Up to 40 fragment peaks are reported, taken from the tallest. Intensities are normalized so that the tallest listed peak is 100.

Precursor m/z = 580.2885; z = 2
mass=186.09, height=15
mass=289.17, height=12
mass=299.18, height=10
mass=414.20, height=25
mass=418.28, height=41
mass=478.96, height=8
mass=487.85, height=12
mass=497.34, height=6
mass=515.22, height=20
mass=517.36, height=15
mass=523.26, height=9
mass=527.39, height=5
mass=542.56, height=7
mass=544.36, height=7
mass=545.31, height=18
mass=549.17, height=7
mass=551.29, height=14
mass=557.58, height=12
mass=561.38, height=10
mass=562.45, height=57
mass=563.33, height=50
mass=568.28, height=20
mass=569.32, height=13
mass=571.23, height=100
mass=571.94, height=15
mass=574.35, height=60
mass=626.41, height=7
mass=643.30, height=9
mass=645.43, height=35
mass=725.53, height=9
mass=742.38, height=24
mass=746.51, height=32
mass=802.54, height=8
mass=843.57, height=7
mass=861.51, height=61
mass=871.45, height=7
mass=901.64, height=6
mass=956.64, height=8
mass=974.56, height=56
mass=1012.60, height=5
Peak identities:
* 289.17 = y2 +NR
* 418.28 = y3 +E
* 517.36 = y4 +V
* 574.35 = y5 +G
* 645.43 = y6 +A
* 746.51 = y7 +T
* 861.51 = y8 +D
* 974.56 = y9 +L
* 487.85 = y9++
* 523.26 = y10++ +A
* 186.09 = b2 +(cam)-GA
* 299.18 = b3 +L
* 414.20 = b4 +D
* 515.22 = b5 +T
* 643.30 = b7 +AG
* 742.38 = b8 +V
* 871.45 = b9 +E
* 478.96 = y9-H2O++
* 497.34 = b5-H2O
* 568.28 = b6-H2O
* 571.23 = precursor-H2O++
Putative IDs: {"(cam)-GALDTAGVENR": "70%"}

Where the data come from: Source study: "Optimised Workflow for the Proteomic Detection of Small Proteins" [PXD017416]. Derived from Bacillus subtilis subsp. subtilis str. 168. Sample details: strain: 168 trp+; material: cells; extract: trypsin digest; method: LTQ Orbitrap Elite, CID. enzyme=trypsin. For these spectra the fragmentation method was CID. Fragment tolerance: 0.5 m/z.